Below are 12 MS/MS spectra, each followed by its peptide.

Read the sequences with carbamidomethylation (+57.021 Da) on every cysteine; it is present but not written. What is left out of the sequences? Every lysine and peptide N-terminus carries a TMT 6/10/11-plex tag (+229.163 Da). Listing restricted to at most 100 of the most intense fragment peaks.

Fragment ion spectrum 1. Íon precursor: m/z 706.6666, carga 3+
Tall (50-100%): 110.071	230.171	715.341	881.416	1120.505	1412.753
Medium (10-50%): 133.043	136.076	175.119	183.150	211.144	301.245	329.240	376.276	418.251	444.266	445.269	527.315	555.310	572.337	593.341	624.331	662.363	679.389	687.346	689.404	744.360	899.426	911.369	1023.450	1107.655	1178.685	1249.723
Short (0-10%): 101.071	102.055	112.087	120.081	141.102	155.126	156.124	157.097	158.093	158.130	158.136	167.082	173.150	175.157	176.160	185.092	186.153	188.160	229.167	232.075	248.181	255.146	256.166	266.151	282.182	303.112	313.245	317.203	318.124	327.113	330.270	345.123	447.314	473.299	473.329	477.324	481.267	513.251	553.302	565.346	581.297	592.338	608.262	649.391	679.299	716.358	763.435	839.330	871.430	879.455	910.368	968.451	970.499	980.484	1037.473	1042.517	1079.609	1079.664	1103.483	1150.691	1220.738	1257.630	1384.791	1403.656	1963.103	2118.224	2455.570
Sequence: STHCPSVPLACAWSCR
ID confidence: almost certain
Lower-ranked matches: none
Molecular formula: C86[13C]4H141N26[15N]O26S3 | Mass error: -1.3 ppm | Protein match: Mediator of RNA polymerase II transcription subunit 16 (MED16, Q9Y2X0) | Protein positions: 27-42 | Species: Homo sapiens
Assigned peaks: 175.119 (y1); 608.262 (y4); 679.299 (y5); 839.330 (y6); 910.368 (y7); 1023.450 (y8); 1120.505 (y9); 1403.656 (y12); 317.203 (b1); 418.251 (b2); 555.310 (b3); 715.341 (b4); 899.426 (b6); 158.093 (y1-NH3); 318.124 (y2-NH3); 1103.483 (y9-NH3); 881.416 (b6-H2O); 980.484 (b7-H2O); 527.315 (a3); 687.346 (a4); 871.430 (a6); 282.182 (internal PLA); 303.112 (internal ACA); 327.113 (internal CPS-H2O); 345.123 (internal CPS); 513.251 (internal PLACA); 110.071 (immonium H); 112.087 (immonium R-NH3); 133.043 (immonium C(cam)); 230.171 (cleaved tag)

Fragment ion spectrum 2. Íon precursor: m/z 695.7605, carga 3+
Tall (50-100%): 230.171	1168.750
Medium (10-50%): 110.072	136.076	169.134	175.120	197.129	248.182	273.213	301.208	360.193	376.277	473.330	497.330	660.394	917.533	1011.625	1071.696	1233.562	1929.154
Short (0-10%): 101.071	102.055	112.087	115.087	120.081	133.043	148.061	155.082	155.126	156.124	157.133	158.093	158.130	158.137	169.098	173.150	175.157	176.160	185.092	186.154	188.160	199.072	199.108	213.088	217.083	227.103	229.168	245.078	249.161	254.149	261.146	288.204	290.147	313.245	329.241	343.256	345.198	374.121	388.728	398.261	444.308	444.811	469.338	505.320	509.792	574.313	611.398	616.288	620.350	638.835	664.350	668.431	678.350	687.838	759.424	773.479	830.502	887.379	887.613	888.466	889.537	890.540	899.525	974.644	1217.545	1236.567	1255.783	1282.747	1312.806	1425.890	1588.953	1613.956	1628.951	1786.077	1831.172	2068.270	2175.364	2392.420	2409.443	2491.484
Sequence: APVYLGSPPSGKPK
ID confidence: almost certain
Lower-ranked matches: none
Molecular formula: C89[13C]12H164N19[15N]3O24 | Mass error: -0.3 ppm | Protein match: Laminin subunit alpha-3 (LAMA3, Q16787) | Protein positions: 3104-3117 | Species: Homo sapiens
Assigned peaks: 376.277 (y1); 473.330 (y2); 887.613 (y4); 444.308 (y4++); 974.644 (y5); 1071.696 (y6); 1168.750 (y7); 1255.783 (y8); 1312.806 (y9); 1425.890 (y10); 1588.953 (y11); 301.208 (b1); 398.261 (b2); 497.330 (b3); 660.394 (b4); 773.479 (b5); 830.502 (b6); 917.533 (b7); 899.525 (b7-H2O); 273.213 (a1); 469.338 (a3); 889.537 (a7); 360.193 (internal PVY); 136.076 (immonium Y); 230.171 (cleaved tag); 444.811 (y4++ M+1)

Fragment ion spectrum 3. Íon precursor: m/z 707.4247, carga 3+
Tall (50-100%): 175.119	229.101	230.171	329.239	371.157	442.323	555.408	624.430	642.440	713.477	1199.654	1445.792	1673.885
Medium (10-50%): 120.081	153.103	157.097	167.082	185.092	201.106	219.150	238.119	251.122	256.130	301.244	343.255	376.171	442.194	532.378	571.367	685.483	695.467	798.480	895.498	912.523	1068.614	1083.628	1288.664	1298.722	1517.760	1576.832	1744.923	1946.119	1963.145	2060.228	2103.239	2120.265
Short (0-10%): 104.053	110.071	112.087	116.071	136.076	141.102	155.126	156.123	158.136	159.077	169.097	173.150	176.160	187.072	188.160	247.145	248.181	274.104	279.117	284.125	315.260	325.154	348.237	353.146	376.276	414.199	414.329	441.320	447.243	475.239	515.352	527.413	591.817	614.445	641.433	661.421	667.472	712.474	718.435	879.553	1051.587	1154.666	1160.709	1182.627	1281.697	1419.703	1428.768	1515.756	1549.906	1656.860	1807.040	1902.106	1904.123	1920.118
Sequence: LIDFLESGKTNLRR
ID confidence: highly likely
Lower-ranked matches: none
Molecular formula: C89[13C]8H164N24[15N]2O26 | Mass error: +0.2 ppm | Protein match: Probable ATP-dependent RNA helicase DDX17 (DDX17, Q92841) | Protein positions: 305-318 | Species: Homo sapiens
Assigned peaks: 175.119 (y1); 1160.709 (y8); 1549.906 (y11); 343.255 (b1); 571.367 (b3); 718.435 (b4); 315.260 (a1); 2120.265 (parent); 112.087 (immonium R-NH3); 120.081 (immonium F); 230.171 (cleaved tag)

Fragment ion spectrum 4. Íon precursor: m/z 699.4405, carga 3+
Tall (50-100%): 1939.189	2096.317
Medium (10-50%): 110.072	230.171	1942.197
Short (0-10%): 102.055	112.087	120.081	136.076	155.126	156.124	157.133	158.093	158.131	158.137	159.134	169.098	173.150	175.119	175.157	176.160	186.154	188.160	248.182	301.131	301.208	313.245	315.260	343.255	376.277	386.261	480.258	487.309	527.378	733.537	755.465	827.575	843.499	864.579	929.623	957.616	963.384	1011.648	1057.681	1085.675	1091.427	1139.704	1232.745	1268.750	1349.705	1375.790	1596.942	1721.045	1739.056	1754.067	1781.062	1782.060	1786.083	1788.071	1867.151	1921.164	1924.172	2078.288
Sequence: IKQEQFMKK
ID confidence: highly likely
Lower-ranked matches: none
Molecular formula: C85[13C]16H170N18[15N]4O22S | Mass error: -0.1 ppm | Protein match: Small ribosomal subunit protein uS15m (MRPS15, P82914) | Protein positions: 106-114 | Species: Homo sapiens
Assigned peaks: 376.277 (y1); 733.537 (y2); 864.579 (y3); 1011.648 (y4); 1139.704 (y5); 1268.750 (y6); 1754.067 (y8); 343.255 (b1); 957.616 (b4); 1085.675 (b5); 1232.745 (b6); 1721.045 (b8); 315.260 (a1); 929.623 (a4); 1057.681 (a5); 2096.317 (parent); 102.055 (immonium E); 120.081 (immonium F); 230.171 (cleaved tag)

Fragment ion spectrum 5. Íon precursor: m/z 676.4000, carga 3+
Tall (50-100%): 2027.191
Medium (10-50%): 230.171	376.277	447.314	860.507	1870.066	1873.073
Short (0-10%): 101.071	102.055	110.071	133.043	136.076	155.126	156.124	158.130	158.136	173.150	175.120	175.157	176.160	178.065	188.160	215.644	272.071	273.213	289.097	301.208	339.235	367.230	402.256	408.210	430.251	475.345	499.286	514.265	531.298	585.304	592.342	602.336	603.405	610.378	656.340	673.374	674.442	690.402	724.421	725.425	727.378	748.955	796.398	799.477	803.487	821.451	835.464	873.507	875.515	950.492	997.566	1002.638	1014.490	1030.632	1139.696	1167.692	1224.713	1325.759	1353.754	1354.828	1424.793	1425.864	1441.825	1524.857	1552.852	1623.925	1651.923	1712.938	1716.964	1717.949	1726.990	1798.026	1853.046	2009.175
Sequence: AETAAKHGEAQVK
ID confidence: almost certain
Lower-ranked matches: none
Molecular formula: C80[13C]12H154N21[15N]3O26 | Mass error: +0.1 ppm
Assigned peaks: 376.277 (y1); 475.345 (y2); 603.405 (y3); 674.442 (y4); 803.487 (y5); 860.507 (y6); 997.566 (y7); 499.286 (y7++); 1354.828 (y8); 1425.864 (y9); 748.955 (y10++); 799.477 (y11++); 1726.990 (y12); 301.208 (b1); 430.251 (b2); 531.298 (b3); 602.336 (b4); 673.374 (b5); 1030.632 (b6); 1167.692 (b7); 1224.713 (b8); 1353.754 (b9); 1424.793 (b10); 1552.852 (b11); 1651.923 (b12); 273.213 (a1); 402.256 (a2); 1002.638 (a6); 1139.696 (a7); 1325.759 (a9); 1524.857 (a11); 1623.925 (a12); 2027.191 (parent); 101.071 (immonium Q); 102.055 (immonium E); 110.071 (immonium H); 230.171 (cleaved tag)

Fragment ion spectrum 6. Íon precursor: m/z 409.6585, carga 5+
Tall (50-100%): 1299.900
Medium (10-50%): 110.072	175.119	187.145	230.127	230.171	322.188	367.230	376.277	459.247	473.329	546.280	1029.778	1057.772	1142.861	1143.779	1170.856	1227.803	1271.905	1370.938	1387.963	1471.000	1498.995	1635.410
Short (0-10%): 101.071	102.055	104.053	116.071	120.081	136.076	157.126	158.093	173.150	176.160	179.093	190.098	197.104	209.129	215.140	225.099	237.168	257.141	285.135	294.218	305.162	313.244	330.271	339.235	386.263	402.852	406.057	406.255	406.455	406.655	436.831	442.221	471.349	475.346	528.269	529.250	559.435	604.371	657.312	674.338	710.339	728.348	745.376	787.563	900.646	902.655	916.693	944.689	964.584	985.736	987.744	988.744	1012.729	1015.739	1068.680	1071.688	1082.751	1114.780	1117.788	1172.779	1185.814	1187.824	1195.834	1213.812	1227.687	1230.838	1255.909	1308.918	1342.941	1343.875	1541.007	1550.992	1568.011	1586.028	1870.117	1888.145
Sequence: KKLLEAQSHFR
ID confidence: almost certain
Lower-ranked matches: none
Molecular formula: C85[13C]12H161N22[15N]3O22 | Mass error: -0.0 ppm | Protein match: Spectrin alpha chain, non-erythrocytic 1 (SPTAN1, Q13813) | Protein positions: 2077-2087 | Species: Homo sapiens
Assigned peaks: 175.119 (y1); 322.188 (y2); 459.247 (y3); 230.127 (y3++); 546.280 (y4); 674.338 (y5); 745.376 (y6); 294.218 (b1++); 944.689 (b2); 1057.772 (b3); 1170.856 (b4); 1299.900 (b5); 1370.938 (b6); 1498.995 (b7); 1586.028 (b8); 158.093 (y1-NH3); 305.162 (y2-NH3); 442.221 (y3-NH3); 528.269 (y4-H2O); 529.250 (y4-NH3); 657.312 (y5-NH3); 728.348 (y6-NH3); 1568.011 (b8-H2O); 559.435 (a1); 916.693 (a2); 1029.778 (a3); 1142.861 (a4); 1271.905 (a5); 1342.941 (a6); 1471.000 (a7); 406.057 (parent-H2O^5); 406.255 (parent-NH3^5); 197.104 (internal SH-CO); 225.099 (internal SH); 257.141 (internal HF-CO); 285.135 (internal HF); 471.349 (internal KL); 101.071 (immonium Q); 102.055 (immonium E); 110.072 (immonium H); 120.081 (immonium F); 230.171 (cleaved tag); 406.455 (parent-NH3^5 M+1); 406.655 (parent-NH3^5 M+2)

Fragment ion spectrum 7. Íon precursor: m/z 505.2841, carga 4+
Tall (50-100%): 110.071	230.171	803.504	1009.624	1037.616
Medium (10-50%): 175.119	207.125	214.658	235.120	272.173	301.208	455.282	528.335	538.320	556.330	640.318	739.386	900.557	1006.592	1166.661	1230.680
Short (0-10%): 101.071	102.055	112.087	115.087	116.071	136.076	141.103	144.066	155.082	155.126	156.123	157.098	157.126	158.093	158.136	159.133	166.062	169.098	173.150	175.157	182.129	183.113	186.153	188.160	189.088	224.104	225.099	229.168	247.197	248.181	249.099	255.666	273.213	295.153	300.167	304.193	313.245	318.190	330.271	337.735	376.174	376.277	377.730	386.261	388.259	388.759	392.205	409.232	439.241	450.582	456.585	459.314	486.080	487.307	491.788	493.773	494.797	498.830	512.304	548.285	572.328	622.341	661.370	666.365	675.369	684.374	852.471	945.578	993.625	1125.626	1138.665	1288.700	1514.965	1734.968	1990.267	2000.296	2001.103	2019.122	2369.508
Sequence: SKEPHELVGSSPHR
ID confidence: almost certain
Lower-ranked matches: none
Molecular formula: C82[13C]8H146N24[15N]2O26 | Mass error: -1.9 ppm | Protein match: GON-4-like protein (GON4L, Q3T8J9) | Protein positions: 1886-1899 | Species: Homo sapiens
Assigned peaks: 175.119 (y1); 409.232 (y3); 640.318 (y6); 739.386 (y7); 852.471 (y8); 337.735 (b2++); 803.504 (b3); 900.557 (b4); 1037.616 (b5); 1166.661 (b6); 158.093 (y1-NH3); 295.153 (y2-NH3); 392.205 (y3-NH3); 1009.624 (a5); 1138.665 (a6); 102.055 (immonium E); 110.071 (immonium H); 112.087 (immonium R-NH3); 230.171 (cleaved tag)

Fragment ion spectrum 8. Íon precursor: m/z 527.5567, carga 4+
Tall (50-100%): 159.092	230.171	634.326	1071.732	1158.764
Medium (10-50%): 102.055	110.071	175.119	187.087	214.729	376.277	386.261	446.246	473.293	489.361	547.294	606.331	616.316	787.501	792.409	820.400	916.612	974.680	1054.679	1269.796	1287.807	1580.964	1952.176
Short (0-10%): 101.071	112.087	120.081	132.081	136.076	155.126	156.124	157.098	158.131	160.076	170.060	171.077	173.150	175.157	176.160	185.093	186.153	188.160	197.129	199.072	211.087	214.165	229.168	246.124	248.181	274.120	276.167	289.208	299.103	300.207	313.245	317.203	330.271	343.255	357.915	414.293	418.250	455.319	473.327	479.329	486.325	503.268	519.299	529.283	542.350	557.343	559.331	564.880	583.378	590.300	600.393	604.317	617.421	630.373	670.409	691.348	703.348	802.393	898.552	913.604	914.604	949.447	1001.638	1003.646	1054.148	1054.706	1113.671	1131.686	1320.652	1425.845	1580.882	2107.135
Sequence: SETSWESPKQIK
ID confidence: almost certain
Lower-ranked matches: none
Molecular formula: C86[13C]12H158N19[15N]3O28 | Mass error: +2.2 ppm | Protein match: Protein LYRIC (MTDH, Q86UE4) | Protein positions: 562-573 | Species: Homo sapiens
Assigned peaks: 376.277 (y1); 489.361 (y2); 617.421 (y3); 974.680 (y4); 1071.732 (y5); 357.915 (y5+++); 1158.764 (y6); 1287.807 (y7); 317.203 (b1); 446.246 (b2); 547.294 (b3); 634.326 (b4); 820.400 (b5); 949.447 (b6); 600.393 (y3-NH3); 479.329 (y4-NH3++); 1054.706 (y5-NH3); 1269.796 (y7-H2O); 529.283 (b3-H2O); 616.316 (b4-H2O); 802.393 (b5-H2O); 289.208 (a1); 418.250 (a2); 519.299 (a3); 606.331 (a4); 792.409 (a5); 157.098 (internal SP-CO); 185.093 (internal SP); 246.124 (internal SW-CO); 274.120 (internal SW); 455.319 (internal PK); 486.325 (internal KQ); 542.350 (internal SPK); 583.378 (internal PKQ); 670.409 (internal SPKQ); 101.071 (immonium Q); 102.055 (immonium E); 159.092 (immonium W); 230.171 (cleaved tag)

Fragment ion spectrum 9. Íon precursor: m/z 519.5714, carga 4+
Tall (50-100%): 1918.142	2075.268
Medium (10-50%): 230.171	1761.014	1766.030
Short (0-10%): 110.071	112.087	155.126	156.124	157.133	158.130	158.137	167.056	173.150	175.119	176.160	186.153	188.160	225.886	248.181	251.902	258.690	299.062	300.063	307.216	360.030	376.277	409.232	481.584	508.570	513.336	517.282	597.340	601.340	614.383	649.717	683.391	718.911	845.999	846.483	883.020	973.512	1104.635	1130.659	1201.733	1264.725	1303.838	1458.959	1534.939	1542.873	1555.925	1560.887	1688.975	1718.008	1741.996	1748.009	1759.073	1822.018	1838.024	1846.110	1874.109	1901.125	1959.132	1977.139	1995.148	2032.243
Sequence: SAEKTEKTHK
ID confidence: highly likely
Lower-ranked matches: none
Molecular formula: C80[13C]16H163N19[15N]4O26 | Mass error: +0.3 ppm | Protein match: Thyroid hormone receptor-associated protein 3 (THRAP3, Q9Y2W1) | Protein positions: 753-762 | Species: Homo sapiens
Assigned peaks: 376.277 (y1); 513.336 (y2); 614.383 (y3); 1201.733 (y6); 1759.073 (y9); 517.282 (b3); 1104.635 (b6); 2075.268 (parent); 110.071 (immonium H); 230.171 (cleaved tag)

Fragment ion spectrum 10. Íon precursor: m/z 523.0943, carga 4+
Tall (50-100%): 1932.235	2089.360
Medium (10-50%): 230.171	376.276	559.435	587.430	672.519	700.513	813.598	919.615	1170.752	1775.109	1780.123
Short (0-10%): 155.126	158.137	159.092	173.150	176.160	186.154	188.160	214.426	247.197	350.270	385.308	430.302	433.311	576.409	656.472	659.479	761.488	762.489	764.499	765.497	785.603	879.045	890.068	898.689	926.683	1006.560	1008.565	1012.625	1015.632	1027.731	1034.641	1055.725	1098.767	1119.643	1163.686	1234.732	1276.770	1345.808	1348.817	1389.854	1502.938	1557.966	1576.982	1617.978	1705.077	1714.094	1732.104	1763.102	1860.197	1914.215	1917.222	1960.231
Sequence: KILIEDWKK
ID confidence: almost certain
Lower-ranked matches: none
Molecular formula: C88[13C]16H173N17[15N]4O22 | Mass error: -0.1 ppm | Protein match: Glucosidase 2 subunit beta (PRKCSH, P14314) | Protein positions: 142-150 | Species: Homo sapiens
Assigned peaks: 376.276 (y1); 919.615 (y3); 1034.641 (y4); 1163.686 (y5); 1276.770 (y6); 1389.854 (y7); 1502.938 (y8); 587.430 (b1); 700.513 (b2); 813.598 (b3); 926.683 (b4); 1055.725 (b5); 1170.752 (b6); 1714.094 (b8); 559.435 (a1); 672.519 (a2); 785.603 (a3); 898.689 (a4); 1027.731 (a5); 2089.360 (parent); 159.092 (immonium W); 230.171 (cleaved tag)

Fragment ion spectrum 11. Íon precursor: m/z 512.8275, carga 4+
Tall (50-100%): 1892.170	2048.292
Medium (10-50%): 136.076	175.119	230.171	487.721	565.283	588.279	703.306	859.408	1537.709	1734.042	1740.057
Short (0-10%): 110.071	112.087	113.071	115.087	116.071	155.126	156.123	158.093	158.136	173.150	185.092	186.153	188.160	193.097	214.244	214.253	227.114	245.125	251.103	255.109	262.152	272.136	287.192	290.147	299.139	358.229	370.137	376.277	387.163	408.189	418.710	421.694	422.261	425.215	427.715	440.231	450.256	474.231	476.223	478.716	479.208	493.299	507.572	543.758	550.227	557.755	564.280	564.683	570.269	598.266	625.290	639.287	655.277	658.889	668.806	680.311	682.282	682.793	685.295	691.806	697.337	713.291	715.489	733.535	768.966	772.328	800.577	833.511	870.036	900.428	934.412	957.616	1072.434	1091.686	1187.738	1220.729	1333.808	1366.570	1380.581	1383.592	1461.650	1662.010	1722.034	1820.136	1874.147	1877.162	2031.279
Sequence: QKLETQEKK
ID confidence: highly likely
Lower-ranked matches: none
Molecular formula: C80[13C]16H166N18[15N]4O25 | Mass error: -0.2 ppm | Protein match: Charged multivesicular body protein 2a (CHMP2A, O43633) | Protein positions: 34-42 | Species: Homo sapiens
Assigned peaks: 376.277 (y1); 733.535 (y2); 1091.686 (y5); 1220.729 (y6); 1333.808 (y7); 358.229 (b1); 715.489 (b2); 957.616 (b4); 800.577 (a3); 2048.292 (parent); 230.171 (cleaved tag)

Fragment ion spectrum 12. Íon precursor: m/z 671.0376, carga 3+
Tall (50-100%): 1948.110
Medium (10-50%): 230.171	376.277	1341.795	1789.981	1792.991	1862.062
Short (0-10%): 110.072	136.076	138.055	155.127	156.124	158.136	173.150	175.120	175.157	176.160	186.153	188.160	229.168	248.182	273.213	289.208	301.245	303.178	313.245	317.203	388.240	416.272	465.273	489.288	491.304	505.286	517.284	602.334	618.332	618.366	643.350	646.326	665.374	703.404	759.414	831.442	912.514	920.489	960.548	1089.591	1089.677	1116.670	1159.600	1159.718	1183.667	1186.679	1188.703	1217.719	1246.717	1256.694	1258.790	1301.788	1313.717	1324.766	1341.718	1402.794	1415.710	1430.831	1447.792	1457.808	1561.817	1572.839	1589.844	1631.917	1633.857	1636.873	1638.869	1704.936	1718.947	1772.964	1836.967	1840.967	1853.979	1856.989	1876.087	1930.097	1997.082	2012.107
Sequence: SAEELKEM(+15.99)QDK
ID confidence: highly likely
Lower-ranked matches: none
Molecular formula: C77[13C]12H150N17[15N]3O29S | Mass error: -0.1 ppm | Protein match: Structural maintenance of chromosomes protein 2 (SMC2, O95347) | Protein positions: 249-259 | Species: Homo sapiens
Assigned peaks: 376.277 (y1); 491.304 (y2); 317.203 (b1); 388.240 (b2); 517.284 (b3); 646.326 (b4); 759.414 (b5); 1116.670 (b6); 602.334 (y3-NH3); 831.442 (y5-CH4SO); 1188.703 (y6-CH4SO); 1301.788 (y7-CH4SO); 1430.831 (y8-CH4SO); 289.208 (a1); 489.288 (a3); 618.332 (a4); 230.171 (cleaved tag)

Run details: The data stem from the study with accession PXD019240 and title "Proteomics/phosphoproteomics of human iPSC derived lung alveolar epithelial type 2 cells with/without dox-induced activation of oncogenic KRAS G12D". organism=Homo sapiens. The enzyme used for digestion was trypsin. MS used: Q Exactive HF-X. Fragment peaks have been charge-reduced to 1+ wherever their charge could be determined.